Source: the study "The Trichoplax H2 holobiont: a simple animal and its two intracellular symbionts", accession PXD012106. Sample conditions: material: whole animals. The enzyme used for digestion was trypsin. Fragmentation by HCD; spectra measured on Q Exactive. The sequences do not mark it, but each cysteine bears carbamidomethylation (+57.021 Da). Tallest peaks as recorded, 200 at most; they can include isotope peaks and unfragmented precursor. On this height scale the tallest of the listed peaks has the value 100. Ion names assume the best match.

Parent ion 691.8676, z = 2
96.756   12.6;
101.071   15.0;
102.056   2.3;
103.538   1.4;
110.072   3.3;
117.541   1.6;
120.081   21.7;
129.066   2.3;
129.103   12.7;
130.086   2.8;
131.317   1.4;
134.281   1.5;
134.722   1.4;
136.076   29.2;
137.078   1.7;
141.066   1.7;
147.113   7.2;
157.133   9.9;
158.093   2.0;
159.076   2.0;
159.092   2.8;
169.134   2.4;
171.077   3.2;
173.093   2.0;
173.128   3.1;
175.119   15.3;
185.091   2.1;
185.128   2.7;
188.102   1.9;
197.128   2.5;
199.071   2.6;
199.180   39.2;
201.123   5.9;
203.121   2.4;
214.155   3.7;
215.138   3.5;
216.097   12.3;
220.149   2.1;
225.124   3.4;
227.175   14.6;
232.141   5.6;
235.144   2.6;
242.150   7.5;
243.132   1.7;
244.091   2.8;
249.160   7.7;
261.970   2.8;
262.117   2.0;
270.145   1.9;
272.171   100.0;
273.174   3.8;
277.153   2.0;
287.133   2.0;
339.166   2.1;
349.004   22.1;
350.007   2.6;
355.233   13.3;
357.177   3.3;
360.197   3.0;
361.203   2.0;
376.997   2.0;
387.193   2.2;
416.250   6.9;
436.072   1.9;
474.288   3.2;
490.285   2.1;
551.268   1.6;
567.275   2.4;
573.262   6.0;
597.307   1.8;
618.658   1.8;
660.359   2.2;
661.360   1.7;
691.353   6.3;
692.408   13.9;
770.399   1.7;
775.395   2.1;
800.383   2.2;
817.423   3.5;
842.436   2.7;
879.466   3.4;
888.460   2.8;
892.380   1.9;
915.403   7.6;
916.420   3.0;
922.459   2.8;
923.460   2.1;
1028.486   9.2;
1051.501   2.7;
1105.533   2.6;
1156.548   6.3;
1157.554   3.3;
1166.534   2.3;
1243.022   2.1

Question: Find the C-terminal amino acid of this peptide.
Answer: Arginine, R.

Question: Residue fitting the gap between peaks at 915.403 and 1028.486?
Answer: The gap equals 113.083 and corresponds to leucine or isoleucine (L/I), which has a residue mass of 113.084.

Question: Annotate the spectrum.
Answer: 272.17 y2, 199.18 a2, 175.12 y1, 101.07 imm. Q, 227.18 b2, 355.23 b3, 157.13 internal-LA-CO, 1028.49 y9, 915.40 y8, 242.15 internal-IQ, 1156.55 y10, 573.26 y5, 273.17 y2 isotope, 214.16 internal-IQ-CO, 357.18 internal-QLD, 1157.55 y10 isotope, 185.13 internal-LA, 800.38 y7, 387.19 y3, 158.09 y1-NH3

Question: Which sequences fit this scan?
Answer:
  IIQLDNLADDPR 99%